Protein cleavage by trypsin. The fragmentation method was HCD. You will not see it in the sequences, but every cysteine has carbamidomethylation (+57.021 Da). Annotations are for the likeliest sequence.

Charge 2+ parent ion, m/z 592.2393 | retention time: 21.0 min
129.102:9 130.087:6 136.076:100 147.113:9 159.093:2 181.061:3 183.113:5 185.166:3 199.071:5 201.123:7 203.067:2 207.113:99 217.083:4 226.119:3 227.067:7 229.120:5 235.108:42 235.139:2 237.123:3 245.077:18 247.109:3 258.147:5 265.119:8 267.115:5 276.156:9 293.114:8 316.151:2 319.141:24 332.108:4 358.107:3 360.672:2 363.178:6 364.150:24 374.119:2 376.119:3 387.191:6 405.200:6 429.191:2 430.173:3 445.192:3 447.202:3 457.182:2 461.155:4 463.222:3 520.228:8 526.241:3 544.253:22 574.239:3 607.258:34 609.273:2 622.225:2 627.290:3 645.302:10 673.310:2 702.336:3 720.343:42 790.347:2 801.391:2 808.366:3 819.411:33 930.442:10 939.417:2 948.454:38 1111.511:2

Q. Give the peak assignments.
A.
y2 +HY: 319.141
y3 +Q: 447.202
y4 +P: 544.253
y5 +T: 645.302
y6 +Y: 808.366
y7 +M: 939.417
b2 +ED: 245.077
b3 +M: 376.119
y3-H2O: 429.191
y3-NH3: 430.173
y4-H2O: 526.241
y5-H2O: 627.290
y6-H2O: 790.347
b2-H2O: 227.067
b3-H2O: 358.107
b5-H2O: 622.225
a2: 217.083
internal-PQH: 363.178
imm. Y: 136.076

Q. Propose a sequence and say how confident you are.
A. EDMYTPQHY, 99%